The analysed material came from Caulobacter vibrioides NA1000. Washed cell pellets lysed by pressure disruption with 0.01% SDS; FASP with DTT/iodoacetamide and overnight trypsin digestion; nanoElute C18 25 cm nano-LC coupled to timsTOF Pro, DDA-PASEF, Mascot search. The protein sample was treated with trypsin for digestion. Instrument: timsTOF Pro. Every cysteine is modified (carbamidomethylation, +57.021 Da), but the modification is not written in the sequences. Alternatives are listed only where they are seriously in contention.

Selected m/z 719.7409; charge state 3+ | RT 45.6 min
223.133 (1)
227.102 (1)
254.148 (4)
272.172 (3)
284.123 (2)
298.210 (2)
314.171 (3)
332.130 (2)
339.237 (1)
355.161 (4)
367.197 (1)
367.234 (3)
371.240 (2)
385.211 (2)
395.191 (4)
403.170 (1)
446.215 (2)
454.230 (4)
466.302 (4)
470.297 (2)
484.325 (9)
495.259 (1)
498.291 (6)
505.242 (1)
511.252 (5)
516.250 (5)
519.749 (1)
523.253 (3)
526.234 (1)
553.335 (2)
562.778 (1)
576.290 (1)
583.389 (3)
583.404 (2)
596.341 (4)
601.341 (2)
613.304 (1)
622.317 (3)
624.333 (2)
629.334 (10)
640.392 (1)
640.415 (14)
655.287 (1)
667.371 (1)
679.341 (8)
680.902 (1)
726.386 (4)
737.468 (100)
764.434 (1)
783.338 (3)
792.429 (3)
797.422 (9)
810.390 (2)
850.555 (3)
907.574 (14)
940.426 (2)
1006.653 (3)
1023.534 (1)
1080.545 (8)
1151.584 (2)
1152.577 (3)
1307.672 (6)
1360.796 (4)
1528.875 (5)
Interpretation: LALAEMPAPEGAVGIPGVIVPR, probability 0.99
PTMs: none
Calculated mass: 2156.2027 Da
Protein: Beta sliding clamp (dnaN, B8GXP6)
Organism: Caulobacter vibrioides
Order taken from the database: L1-L3, A4-E5, P9-E10, P21-R22
Fragment assignments: 227.102 [int(PE)], 254.148 [int(PGV)], 272.172 [y2], 284.123 [int(PEG)], 298.210 [b3], 314.171 [int(LAE)], 332.130 [int(AEM)], 355.161 [int(APEG)], 367.234 [int(VGIP)], 371.240 [y3], 385.211 [int(ALAE)], 395.191 [int(PAPE)], 454.230 [int(PEGAV)], 466.302 [int(PGVIV)], 470.297 [a5], 484.325 [y4], 498.291 [b5], 511.252 [int(PEGAVG)], 523.253 [int(PAPEGA)], 583.389 [y5], 601.341 [a6], 629.334 [b6], 640.415 [y6], 680.902 [y14^2], 726.386 [b7], 737.468 [y7], 797.422 [b8], 850.555 [y8], 907.574 [y9], 1006.653 [y10], 1023.534 [b10], 1080.545 [b11], 1151.584 [b12], 1307.672 [b14], 1360.796 [y14], 1528.875 [y16]